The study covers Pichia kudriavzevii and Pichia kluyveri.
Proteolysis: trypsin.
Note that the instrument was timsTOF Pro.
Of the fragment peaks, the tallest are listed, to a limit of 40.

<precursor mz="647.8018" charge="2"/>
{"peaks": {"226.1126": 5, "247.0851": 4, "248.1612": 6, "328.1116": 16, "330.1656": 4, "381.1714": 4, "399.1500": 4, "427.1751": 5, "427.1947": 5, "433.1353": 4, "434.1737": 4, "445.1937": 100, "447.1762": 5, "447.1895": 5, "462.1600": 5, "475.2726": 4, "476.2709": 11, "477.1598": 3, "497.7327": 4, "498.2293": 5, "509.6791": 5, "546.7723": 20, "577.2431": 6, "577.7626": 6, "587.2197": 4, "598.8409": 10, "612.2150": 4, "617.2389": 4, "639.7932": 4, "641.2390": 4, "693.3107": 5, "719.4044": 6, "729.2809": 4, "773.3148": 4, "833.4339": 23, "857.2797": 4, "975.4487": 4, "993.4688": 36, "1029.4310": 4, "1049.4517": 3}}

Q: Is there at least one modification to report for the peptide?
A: Yes, this peptide carries carbamidomethylation on C4.

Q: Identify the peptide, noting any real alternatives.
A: DSVC[Carbamidomethyl]NAATDITK
Confidence: 0.99

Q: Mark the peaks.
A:
248.1612  y2
330.1656  int TDI
434.1737  a4
462.1600  b4
476.2709  y4
546.7723  y10^2
719.4044  y7
833.4339  y8
975.4487  y9-H2O
993.4688  y9
1029.4310  b10-H2O

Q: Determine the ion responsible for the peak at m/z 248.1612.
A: For m/z 248.1612, the assignment is y2: the last 2 residues (TK), charge 1+.

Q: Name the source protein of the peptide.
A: Mannan endo-1,6-alpha-mannosidase (DAPK24_008530, A0AAV5QZU4, Pichia kluyveri), residues 31 to 42.